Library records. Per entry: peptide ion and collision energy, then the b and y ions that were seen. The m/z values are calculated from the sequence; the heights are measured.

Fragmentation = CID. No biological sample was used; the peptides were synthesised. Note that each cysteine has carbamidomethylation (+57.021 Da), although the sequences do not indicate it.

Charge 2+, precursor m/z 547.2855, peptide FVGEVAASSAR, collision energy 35
175.119[0.010] [y1]
246.156[0.040] [y2]
247.144[0.260] [b2]
304.166[0.060] [b3]
331.185[0.020] [y7^2]
333.188[0.100] [y3]
420.220[0.220] [y4]
424.217[0.040] [y9^2]
433.208[0.210] [b4]
473.751[0.110] [y10^2]
491.257[0.320] [y5]
532.277[0.310] [b5]
562.294[0.620] [y6]
603.314[0.140] [b6]
661.363[0.380] [y7]
674.351[0.120] [b7]
761.383[0.110] [b8]
790.405[0.050] [y8]
847.427[1.000] [y9]
848.415[0.370] [b9]
946.495[0.030] [y10]

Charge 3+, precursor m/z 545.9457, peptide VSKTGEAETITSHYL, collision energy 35
187.108[0.050] [b2]
216.616[0.050] [y3^2]
295.165[0.070] [y2]
301.661[0.010] [b6^2]
310.656[0.030] [y5^2]
315.203[0.060] [b3]
337.179[0.010] [b7^2]
367.198[0.080] [y6^2]
401.701[0.090] [b8^2]
416.250[0.030] [b4]
417.721[0.120] [y7^2]
432.224[0.070] [y3]
452.225[0.220] [b9^2]
473.272[0.030] [b5]
482.243[0.030] [y8^2]
508.767[0.290] [b10^2]
517.761[0.020] [y9^2]
519.256[0.250] [y4]
559.290[0.100] [b11^2]
602.314[0.080] [b6]
602.806[0.050] [b12^2]
620.304[1.000] [y5]
661.317[0.020] [y12^2]
671.336[0.220] [b13^2]
673.352[0.070] [b7]
725.365[0.080] [y13^2]
733.388[0.160] [y6]
752.868[0.400] [b14^2]
768.881[0.100] [y14^2]
802.394[0.160] [b8]
834.436[0.100] [y7]
903.442[0.090] [b9]
1016.526[0.010] [b10]

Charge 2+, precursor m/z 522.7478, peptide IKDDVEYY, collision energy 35
182.081[0.470] [y1]
242.186[0.050] [b2]
345.145[0.510] [y2]
357.213[0.020] [b3]
432.211[0.180] [b7^2]
472.240[0.060] [b4]
474.187[0.140] [y3]
571.309[0.290] [b5]
573.255[0.030] [y4]
700.351[0.570] [b6]
803.309[0.080] [y6]
863.415[1.000] [b7]
931.404[0.040] [y7]

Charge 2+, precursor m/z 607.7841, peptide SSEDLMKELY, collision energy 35
182.081[0.140] [y1]
295.165[0.080] [y2]
419.141[0.040] [b4]
424.208[0.020] [y3]
460.705[0.050] [b8^2]
517.247[0.290] [b9^2]
520.752[0.040] [y8^2]
532.225[0.100] [b5]
552.303[0.230] [y4]
564.268[0.010] [y9^2]
663.265[0.130] [b6]
683.343[0.210] [y5]
791.360[0.050] [b7]
796.427[0.060] [y6]
911.454[0.060] [y7]
920.403[0.310] [b8]
1033.487[1.000] [b9]
1040.497[0.040] [y8]

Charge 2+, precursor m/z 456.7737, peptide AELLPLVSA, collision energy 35
177.087[0.130] [y2]
201.087[0.020] [b2]
276.155[0.030] [y3]
314.171[0.070] [b3]
389.239[0.030] [y4]
427.255[0.760] [b4]
486.292[1.000] [y5]
524.308[0.020] [b5]
599.376[0.020] [y6]
637.392[0.050] [b6]
712.460[0.010] [y7]
736.460[0.330] [b7]
823.492[0.040] [b8]

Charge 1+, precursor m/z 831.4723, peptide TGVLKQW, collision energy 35
258.145[0.120] [b3]
333.156[0.030] [y2]
371.229[0.220] [b4]
461.251[0.150] [y3]
499.324[0.220] [b5]
574.335[0.110] [y4]
627.382[1.000] [b6]
673.403[0.020] [y5]

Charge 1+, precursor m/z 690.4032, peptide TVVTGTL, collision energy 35
201.123[0.030] [b2]
290.171[0.020] [y3]
300.192[0.060] [b3]
391.219[0.450] [y4]
401.239[0.220] [b4]
458.261[0.180] [b5]
490.287[0.580] [y5]
559.309[1.000] [b6]
589.356[0.020] [y6]

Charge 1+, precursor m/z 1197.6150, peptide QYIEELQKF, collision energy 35
405.213[0.269] [b3]
422.240[0.164] [y3]
534.256[0.104] [b4]
535.324[0.507] [y4]
663.298[0.537] [b5]
664.366[0.507] [y5]
776.383[0.821] [b6]
793.409[0.463] [y6]
904.441[1.000] [b7]
906.493[0.358] [y7]
1032.536[0.403] [b8]
1069.556[0.045] [y8]

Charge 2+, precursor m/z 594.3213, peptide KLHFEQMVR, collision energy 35
175.119[0.020] [y1]
242.186[0.030] [b2]
379.245[0.060] [b3]
405.228[0.020] [y3]
457.731[0.020] [b7^2]
473.732[1.000] [y7^2]
507.265[0.020] [b8^2]
526.314[0.060] [b4]
530.274[0.420] [y8^2]
533.286[0.100] [y4]
655.356[0.050] [b5]
662.329[0.130] [y5]
783.415[0.010] [b6]
809.397[0.350] [y6]
914.455[0.040] [b7]
946.456[0.190] [y7]
1013.524[0.060] [b8]
1059.540[0.070] [y8]

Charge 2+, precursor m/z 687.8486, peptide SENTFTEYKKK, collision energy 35
217.082[0.143] [b2]
275.208[0.086] [y2]
348.208[0.029] [y5^2]
403.303[0.086] [y3]
432.173[0.171] [b4]
472.266[0.057] [y7^2]
522.790[0.143] [y8^2]
550.748[0.029] [b9^2]
566.366[0.428] [y4]
579.241[0.143] [b5]
579.811[1.000] [y9^2]
614.796[0.400] [b10^2]
644.333[0.200] [y10^2]
680.289[0.143] [b6]
695.409[0.086] [y5]
796.456[0.543] [y6]
809.331[0.057] [b7]
943.525[0.543] [y7]
972.395[0.143] [b8]
1044.572[0.229] [y8]
1100.490[0.057] [b9]
1158.615[0.200] [y9]
1228.584[0.486] [b10]

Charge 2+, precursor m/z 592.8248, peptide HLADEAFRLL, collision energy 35
251.150[0.370] [b2]
322.187[0.030] [b3]
401.287[0.040] [y3]
437.214[0.130] [b4]
470.735[0.220] [b8^2]
524.295[0.050] [y9^2]
527.277[0.240] [b9^2]
548.355[0.130] [y4]
566.257[0.080] [b5]
619.393[0.100] [y5]
637.294[0.040] [b6]
748.435[0.200] [y6]
784.362[0.040] [b7]
863.462[0.210] [y7]
934.499[1.000] [y8]
940.464[0.020] [b8]
1047.583[0.200] [y9]

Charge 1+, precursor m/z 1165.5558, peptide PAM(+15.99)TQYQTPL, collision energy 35
417.180[0.021] [b4]
545.239[0.097] [b5]
621.324[0.011] [y5]
708.302[0.194] [b6]
749.383[0.011] [y6]
836.361[0.301] [b7]
937.408[1.000] [b8]
1034.461[0.043] [b9]

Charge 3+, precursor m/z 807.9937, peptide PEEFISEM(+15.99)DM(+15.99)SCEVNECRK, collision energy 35
227.103[0.012] [b2]
356.145[0.219] [b3]
403.203[0.024] [y6^2]
463.245[0.024] [y3]
503.214[0.195] [b4]
547.740[0.024] [y8^2]
591.255[0.024] [y9^2]
592.287[0.049] [y4]
616.298[0.159] [b5]
703.330[0.061] [b6]
706.330[0.049] [y5]
722.287[0.049] [y11^2]
795.804[0.232] [y12^2]
832.372[0.024] [b7]
860.326[0.171] [y13^2]
903.842[1.000] [y14^2]
934.441[0.012] [y7]
960.384[0.402] [y15^2]
1033.918[0.451] [y16^2]
1094.435[0.061] [b9]
1098.439[0.780] [y17^2]
1162.961[0.171] [y18^2]
1241.470[0.024] [b10]
1328.502[0.024] [b11]